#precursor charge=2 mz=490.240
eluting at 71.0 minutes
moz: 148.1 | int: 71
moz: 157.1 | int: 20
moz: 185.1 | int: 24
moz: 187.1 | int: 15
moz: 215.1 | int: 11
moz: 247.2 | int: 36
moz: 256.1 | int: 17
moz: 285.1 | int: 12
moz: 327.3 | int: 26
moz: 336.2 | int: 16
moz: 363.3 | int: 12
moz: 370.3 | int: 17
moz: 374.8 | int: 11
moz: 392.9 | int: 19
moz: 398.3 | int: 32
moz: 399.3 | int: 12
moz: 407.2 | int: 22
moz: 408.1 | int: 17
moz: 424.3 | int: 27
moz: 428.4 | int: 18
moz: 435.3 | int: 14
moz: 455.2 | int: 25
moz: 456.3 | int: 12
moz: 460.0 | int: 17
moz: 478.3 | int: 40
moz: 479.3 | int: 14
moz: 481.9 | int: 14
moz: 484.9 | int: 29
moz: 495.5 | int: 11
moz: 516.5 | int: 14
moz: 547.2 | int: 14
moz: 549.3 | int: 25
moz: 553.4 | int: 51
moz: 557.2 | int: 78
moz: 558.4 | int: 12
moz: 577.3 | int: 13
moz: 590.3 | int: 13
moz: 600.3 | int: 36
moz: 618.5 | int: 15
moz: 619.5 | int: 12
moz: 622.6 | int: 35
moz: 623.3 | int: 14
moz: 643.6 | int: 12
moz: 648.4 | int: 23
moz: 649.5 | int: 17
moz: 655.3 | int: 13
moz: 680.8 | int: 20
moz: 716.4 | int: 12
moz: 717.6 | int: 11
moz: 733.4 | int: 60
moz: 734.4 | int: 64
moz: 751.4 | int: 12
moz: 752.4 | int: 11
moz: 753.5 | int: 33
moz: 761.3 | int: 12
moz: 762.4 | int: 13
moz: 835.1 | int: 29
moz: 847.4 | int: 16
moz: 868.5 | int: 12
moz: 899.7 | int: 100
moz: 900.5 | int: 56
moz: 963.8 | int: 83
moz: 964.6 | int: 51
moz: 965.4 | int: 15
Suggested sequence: ALAAAGYDVE
Probability correct: 99%
Lower-ranked matches: n/a
Formula: C43H66N10O16; Matched intensity: 23%; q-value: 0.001; Neutral mass: 978.465 Da; Order taken from the database: A1-L2
Annotated peaks: y1 (148.1); b8 (733.4); y2 (247.2); b5 (398.3); b4 (327.3); b6 (455.2); b2 (185.1); a2 (157.1); a5 (370.3); b3 (256.1); b7 (618.5); a7 (590.3); b5 isotope (399.3)

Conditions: Origin (species): Homo sapiens. Sample details: strain: HEK293 Flp-In T-REx; material: centrosome-nucleus complexes; extract: streptavidin pull-down (BioID). The enzyme used for digestion was trypsin. Fragmentation: CID; instrument: Orbitrap Fusion. MS2 resolution: low (0.5 m/z tolerance).